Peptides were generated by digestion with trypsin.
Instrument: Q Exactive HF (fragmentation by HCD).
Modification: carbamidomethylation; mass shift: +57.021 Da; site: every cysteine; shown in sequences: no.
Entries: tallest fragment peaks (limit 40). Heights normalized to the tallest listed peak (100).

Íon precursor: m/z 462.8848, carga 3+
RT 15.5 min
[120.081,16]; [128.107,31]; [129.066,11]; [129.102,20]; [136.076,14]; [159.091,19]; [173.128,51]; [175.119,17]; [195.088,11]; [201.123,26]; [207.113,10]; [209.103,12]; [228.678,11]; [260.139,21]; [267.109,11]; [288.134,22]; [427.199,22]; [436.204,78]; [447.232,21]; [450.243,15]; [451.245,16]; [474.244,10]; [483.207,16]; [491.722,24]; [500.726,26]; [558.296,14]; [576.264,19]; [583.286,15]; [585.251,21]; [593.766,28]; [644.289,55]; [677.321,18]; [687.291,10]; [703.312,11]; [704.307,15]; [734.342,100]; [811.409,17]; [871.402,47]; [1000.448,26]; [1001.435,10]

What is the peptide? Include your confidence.
1) VTWEHGTEANSR (confidence 0.99)

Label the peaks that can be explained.
159.091: immonium W
173.128: a2
175.119: y1
195.088: internal-HG
201.123: b2
260.139: internal-TW-CO
267.109: internal-EH
288.134: internal-TW
427.199: y8-H2O^2
436.204: y8^2
447.232: y4
491.722: y9-H2O^2
500.726: y9^2
585.251: y10-NH3^2
593.766: y10^2
644.289: y11^2
677.321: y6
734.342: y7
871.402: y8
1000.448: y9

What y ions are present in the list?
y1, y4, y6, y7, y8, y9, y10 and y11.